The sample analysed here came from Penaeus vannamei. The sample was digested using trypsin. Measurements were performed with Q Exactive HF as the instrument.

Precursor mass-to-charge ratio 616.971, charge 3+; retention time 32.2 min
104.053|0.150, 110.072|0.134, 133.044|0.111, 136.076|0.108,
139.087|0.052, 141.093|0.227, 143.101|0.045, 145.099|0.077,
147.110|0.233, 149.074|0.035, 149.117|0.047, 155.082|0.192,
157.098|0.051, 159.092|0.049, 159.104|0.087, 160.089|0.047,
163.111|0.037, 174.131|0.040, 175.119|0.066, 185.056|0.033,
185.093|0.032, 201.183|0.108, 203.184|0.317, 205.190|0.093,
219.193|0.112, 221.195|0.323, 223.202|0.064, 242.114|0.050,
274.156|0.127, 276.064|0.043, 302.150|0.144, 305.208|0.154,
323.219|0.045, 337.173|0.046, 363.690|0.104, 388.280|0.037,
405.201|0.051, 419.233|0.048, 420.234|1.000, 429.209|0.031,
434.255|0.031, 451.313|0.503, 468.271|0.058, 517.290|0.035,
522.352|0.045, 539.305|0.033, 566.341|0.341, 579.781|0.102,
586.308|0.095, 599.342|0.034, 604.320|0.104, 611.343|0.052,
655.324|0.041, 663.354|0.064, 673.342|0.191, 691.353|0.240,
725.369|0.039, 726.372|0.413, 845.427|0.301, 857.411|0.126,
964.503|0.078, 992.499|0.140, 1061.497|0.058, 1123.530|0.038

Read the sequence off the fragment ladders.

Converting the precursor at m/z 616.971 (3+) to neutral mass gives 1847.891 Da.

y series (read from the C-terminus; start 19.018, water plus a proton):
y1 451.313: +432.295 = K(+304.21)
y2 566.341: +115.028 = D
y3 726.372: +160.031 = C(+57.02)
y4 857.411: +131.039 = M
y6 1061.497: +204.086 = a gap that fits F + G (order open)
Subtract the last y ion from the whole peptide (MH+): 787.40 = an unassigned stretch

In the b series, reading runs from the N-terminus and begins at a proton (1.007):
b1 420.234: +419.227 = D with the terminal +304.21
b2 517.290: +97.056 = P
b3 604.320: +87.030 = S
b4 691.353: +87.033 = S
b6 845.427: +154.074 = a gap that fits G + P (order open)
b7 992.499: +147.072 = F
b8 1123.530: +131.031 = M
From the last b ion to the whole peptide (MH+, less water): 707.36 = an unassigned stretch

Given the precursor mass, the b ion at 691.353 and the y ion at 1061.497 break bonds that are 97.06 apart: P
Given the precursor mass, the b ion at 845.427 and the y ion at 1061.497 break bonds that are 57.02 apart: G

Matched peptide: (+304.21)-DPSSPGFMC(+57.02)DK(+304.21). Calculated mass: 1847.901 Da.

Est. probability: 99%
Fragment annotation:
mz,ion
104.053,immonium M
133.044,immonium C(cam)
155.082,PG internal
157.098,PS-CO internal
185.093,PS internal
242.114,SPG internal
276.064,C(+57.02)D internal
302.150,PGF internal
363.690,y3++
420.234,b1+
429.209,y4++
451.313,y1+
517.290,b2+
566.341,y2+
579.781,y7++
586.308,b3-H2O+
604.320,b3+
663.354,a4+
673.342,b4-H2O+
691.353,b4+
726.372,y3+
845.427,b6+
857.411,y4+
964.503,a7+
992.499,b7+
1061.497,y6+
1123.530,b8+